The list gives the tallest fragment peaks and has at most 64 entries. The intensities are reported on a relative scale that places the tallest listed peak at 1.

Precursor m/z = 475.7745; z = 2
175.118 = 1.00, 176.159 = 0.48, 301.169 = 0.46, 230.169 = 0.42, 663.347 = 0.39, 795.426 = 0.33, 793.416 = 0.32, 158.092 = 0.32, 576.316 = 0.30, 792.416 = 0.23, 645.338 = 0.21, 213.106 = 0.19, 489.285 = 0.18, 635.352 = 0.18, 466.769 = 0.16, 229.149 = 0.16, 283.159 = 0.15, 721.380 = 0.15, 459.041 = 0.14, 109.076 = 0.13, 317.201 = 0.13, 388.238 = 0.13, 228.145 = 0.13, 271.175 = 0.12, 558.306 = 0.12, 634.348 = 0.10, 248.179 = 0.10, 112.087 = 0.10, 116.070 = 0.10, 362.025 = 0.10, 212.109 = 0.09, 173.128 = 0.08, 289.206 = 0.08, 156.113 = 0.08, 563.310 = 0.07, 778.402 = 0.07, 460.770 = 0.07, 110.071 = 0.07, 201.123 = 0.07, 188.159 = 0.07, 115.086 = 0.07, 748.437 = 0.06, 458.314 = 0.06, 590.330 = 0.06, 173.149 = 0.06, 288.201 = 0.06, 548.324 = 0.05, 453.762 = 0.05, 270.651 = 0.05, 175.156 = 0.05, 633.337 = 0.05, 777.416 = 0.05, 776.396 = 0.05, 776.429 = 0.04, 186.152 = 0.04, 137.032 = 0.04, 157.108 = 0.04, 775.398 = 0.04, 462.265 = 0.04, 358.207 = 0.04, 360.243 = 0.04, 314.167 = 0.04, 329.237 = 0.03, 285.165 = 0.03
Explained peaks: imm(R-NH3) at 112.09, y1-H2O+ at 157.11, y1-NH3+ at 158.09, y1+ at 175.12, whole tag at 230.17, y2-NH3+ at 271.18, y2+ at 288.20, a1+ at 289.21, b1+ at 317.20, y3-NH3+ at 358.21, a2+ at 360.24, b2+ at 388.24, y4+ at 462.27, parent-H2O++ at 466.77, b3+ at 489.29, a4+ at 548.32, b4-H2O+ at 558.31, y5+ at 563.31, b4+ at 576.32, y6+ at 634.35, a5+ at 635.35, b5-H2O+ at 645.34, b5+ at 663.35, a6+ at 748.44, b6+ at 776.43
Peptide matches:
1. (tmt)-SATSSLR | secure, 99%
Modified residues: a TMT 6/10/11-plex tag on the N-terminus
Theoretical neutral mass: 949.5395 Da
Explained intensity: 49%
Backbone bonds with an ion: 6 of 6
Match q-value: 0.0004
Protein: Chromatin-remodeling ATPase INO80 (Ino80, Q6ZPV2)
Location: 996-1002
Species: Mus musculus
Precursor neutral mass: 949.534 Da
Order not shown by the fragments: none

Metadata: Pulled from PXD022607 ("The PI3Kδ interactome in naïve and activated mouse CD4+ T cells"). In terms of species, the sample is from Mus musculus. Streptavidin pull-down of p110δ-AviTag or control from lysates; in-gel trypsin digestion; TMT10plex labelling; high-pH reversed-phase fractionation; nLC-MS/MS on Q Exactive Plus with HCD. Recorded for this sample: material: CD4+ T cell blasts; extract: streptavidin affinity purification; mixed: p110δ-AviTag vs control pull-down, unstimulated vs TCR-stimulated. Protease for the digest: trypsin. Run on Q Exactive Plus, fragmented with HCD.